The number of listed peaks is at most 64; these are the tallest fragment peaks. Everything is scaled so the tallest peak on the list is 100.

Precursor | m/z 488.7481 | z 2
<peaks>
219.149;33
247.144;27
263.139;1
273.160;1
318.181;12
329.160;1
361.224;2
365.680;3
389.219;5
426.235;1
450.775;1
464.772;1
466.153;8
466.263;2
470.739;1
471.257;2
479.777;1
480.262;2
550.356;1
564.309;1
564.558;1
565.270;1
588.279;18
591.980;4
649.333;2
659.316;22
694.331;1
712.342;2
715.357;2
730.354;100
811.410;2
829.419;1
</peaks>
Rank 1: FVAAPHSTF
Match confidence: 99%
PTMs: none
Error: +0.2 ppm
Explained intensity: 86%
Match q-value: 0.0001
From protein: Lysophosphatidylcholine acyltransferase 2 (LPCAT2, Q7L5N7)
Protein positions: 141-149
Precursor neutral mass: 975.482 Da
Order not fixed by the main ion series: P5-T8
Peak labels:
219.149,a_2
247.144,b_2
318.181,b_3
361.224,a_4
365.680,y_7++
389.219,b_4
588.279,y_5
659.316,y_6
712.342,y_7-H2O
730.354,y_7
811.410,b_8
829.419,y_8

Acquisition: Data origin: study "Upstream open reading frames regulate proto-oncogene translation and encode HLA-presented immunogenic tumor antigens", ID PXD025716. Organism: Homo sapiens. Immunopeptidome study searching for HLA class I ligands derived from upstream open reading frames (uORFs) in malignant and benign tissues to find tumor-associated antigens. This deposit holds only benign CD34-enriched hematopoietic progenitor cells from five donors, each measured in 3 to 5 technical replicate injections. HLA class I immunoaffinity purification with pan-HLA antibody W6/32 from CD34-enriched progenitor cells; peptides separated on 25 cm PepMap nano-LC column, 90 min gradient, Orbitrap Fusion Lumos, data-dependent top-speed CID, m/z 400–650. Recorded for this sample: material: CD34-enriched hematopoietic progenitor cells from mobilized blood; clinical group: benign (no hematological malignancy); extract: HLA class I peptides (W6/32 immunoaffinity); method: nano-LC-MS/MS, Orbitrap Fusion Lumos, CID, positive. Enzyme: none (no digestion step). Peptides were fragmented with CID.